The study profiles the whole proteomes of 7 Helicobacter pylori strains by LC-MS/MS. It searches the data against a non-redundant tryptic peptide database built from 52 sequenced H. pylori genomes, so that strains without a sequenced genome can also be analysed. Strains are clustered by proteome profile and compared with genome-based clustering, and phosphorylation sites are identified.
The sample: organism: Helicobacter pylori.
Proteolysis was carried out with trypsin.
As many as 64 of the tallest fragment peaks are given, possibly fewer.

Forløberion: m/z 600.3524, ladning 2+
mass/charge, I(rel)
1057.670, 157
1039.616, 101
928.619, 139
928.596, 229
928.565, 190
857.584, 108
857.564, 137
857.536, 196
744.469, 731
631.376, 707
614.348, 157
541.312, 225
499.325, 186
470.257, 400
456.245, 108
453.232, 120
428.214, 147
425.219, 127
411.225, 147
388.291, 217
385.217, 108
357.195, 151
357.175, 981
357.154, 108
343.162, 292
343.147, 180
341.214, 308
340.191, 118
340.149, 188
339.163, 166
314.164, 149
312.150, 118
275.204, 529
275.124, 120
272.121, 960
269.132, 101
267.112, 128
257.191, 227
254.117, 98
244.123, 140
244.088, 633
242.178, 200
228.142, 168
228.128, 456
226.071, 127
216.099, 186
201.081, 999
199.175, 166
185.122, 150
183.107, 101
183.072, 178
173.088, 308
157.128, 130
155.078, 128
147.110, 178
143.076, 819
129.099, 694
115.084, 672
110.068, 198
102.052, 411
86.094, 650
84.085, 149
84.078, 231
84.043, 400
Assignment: AAEAIINELKK (confidence 0.99)
Mods: none | Chemical formula: C53H94N14O17 | Precursor mass error: -1.6 ppm | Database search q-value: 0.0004 | Species: Helicobacter pylori | Observed mass: 1198.690 Da
Fragment ions: 147.110 (y1), 275.204 (y2), 388.291 (y3), 631.376 (y5), 744.469 (y6), 857.536 (y7), 928.596 (y8), 143.076 (b2), 272.121 (b3), 343.162 (b4), 456.245 (b5), 129.099 (y1-H2O), 499.325 (y4-H2O), 614.348 (y5-NH3), 1039.616 (y9-H2O), 254.117 (b3-H2O), 115.084 (a2), 244.123 (a3), 339.163 (int INE-H2O), 341.214 (int IIN), 357.175 (int INE), 470.257 (int IINE), 84.043 (imm. E-H2O), 84.078 (imm. K-NH3), 86.094 (imm. L/I), 102.052 (imm. E)